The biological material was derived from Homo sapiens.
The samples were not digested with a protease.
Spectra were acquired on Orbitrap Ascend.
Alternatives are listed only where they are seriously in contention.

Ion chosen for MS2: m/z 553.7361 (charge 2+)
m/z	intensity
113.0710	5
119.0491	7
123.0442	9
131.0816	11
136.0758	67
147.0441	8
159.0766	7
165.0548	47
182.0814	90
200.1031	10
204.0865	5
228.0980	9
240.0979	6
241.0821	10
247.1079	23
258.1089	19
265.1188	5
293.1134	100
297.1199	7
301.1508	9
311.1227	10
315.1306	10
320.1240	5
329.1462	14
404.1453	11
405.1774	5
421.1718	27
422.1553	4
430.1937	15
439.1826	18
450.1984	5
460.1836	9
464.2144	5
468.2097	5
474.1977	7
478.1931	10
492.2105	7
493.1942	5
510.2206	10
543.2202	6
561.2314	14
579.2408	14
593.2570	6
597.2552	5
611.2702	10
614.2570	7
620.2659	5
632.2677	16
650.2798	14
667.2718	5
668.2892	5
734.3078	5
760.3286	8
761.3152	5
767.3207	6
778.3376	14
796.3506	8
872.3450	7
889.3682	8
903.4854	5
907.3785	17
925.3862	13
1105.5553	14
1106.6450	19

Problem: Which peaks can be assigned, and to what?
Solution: 182.0814 -> y1 +Y | 311.1227 -> y2 +E | 439.1826 -> y3 +Q | 510.2206 -> y4 +A | 611.2702 -> y5 +T | 159.0766 -> b2 +GT | 597.2552 -> b6 | 668.2892 -> b7 +A | 796.3506 -> b8 +Q | 925.3862 -> b9 +E | 293.1134 -> y2-H2O | 421.1718 -> y3-H2O | 422.1553 -> y3-NH3 | 492.2105 -> y4-H2O | 493.1942 -> y4-NH3 | 593.2570 -> y5-H2O | 228.0980 -> b3-H2O | 315.1306 -> b4-H2O | 478.1931 -> b5-H2O | 579.2408 -> b6-H2O | 650.2798 -> b7-H2O | 778.3376 -> b8-H2O | 907.3785 -> b9-H2O | 131.0816 -> a2 | 200.1031 -> internal-AQ | 240.0979 -> internal-QE-H2O | 247.1079 -> internal-YT-H2O | 258.1089 -> internal-QE | 265.1188 -> internal-YT | 301.1508 -> internal-TAQ | 329.1462 -> internal-AQE | 430.1937 -> internal-TAQE | 464.2144 -> internal-YTAQ | 136.0758 -> imm(Y)

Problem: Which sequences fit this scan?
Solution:
- GTSSYTAQEY | 99%

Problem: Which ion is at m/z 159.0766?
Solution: The m/z 159.0766 peak is b2, meaning the first 2 residues (GT), charge 1+.

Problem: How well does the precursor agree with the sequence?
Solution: Calc. m/z 553.7355, error +1.1 ppm.

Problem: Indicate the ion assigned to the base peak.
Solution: The ion y2-H2O gives the peak at m/z 293.1134; it corresponds to the last 2 residues (EY), charge 1+ after loss of water.

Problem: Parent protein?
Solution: Probable ATP-dependent RNA helicase DDX17 (DDX17, Q92841), residues 646 to 655.